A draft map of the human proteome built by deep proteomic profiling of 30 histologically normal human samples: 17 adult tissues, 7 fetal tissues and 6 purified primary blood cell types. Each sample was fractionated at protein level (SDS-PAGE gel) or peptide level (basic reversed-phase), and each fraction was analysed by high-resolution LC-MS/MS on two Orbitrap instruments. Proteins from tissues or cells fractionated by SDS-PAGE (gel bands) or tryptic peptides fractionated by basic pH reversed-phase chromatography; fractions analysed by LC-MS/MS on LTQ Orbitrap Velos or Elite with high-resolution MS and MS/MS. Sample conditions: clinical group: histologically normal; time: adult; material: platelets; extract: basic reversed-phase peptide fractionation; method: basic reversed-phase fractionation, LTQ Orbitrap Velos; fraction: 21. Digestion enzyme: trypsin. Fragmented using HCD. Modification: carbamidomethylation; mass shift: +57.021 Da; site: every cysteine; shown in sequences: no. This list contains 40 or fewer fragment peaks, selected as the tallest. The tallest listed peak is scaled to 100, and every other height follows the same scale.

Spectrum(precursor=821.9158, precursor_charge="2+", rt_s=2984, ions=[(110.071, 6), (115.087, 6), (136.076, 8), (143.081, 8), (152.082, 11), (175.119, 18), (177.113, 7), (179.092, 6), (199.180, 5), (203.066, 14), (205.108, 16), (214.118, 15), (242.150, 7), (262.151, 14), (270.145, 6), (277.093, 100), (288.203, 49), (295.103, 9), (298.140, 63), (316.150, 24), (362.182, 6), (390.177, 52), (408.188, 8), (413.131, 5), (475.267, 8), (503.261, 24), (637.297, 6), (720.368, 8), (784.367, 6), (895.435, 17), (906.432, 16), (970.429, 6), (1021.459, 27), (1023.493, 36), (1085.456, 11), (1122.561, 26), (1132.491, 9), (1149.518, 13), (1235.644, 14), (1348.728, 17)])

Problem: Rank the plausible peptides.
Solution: (+42.01)-HDLLVGAPLYMESR
Match probability: 99%

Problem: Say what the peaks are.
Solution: 110.071 (Imm-H), 136.076 (Imm-Y), 152.082 (a1+), 175.119 (y1+), 262.151 (y2+), 277.093 (b2-H2O+), 295.103 (b2+), 390.177 (b3-H2O+), 408.188 (b3+), 503.261 (b4-H2O+), 895.435 (y7+), 1023.493 (y9+), 1122.561 (y10+), 1235.644 (y11+), 1348.728 (y12+)

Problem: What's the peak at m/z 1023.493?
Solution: At m/z 1023.493: y9+, corresponding to the last 9 residues (GAPLYMESR), charge 1+.

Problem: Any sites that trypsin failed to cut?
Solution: None.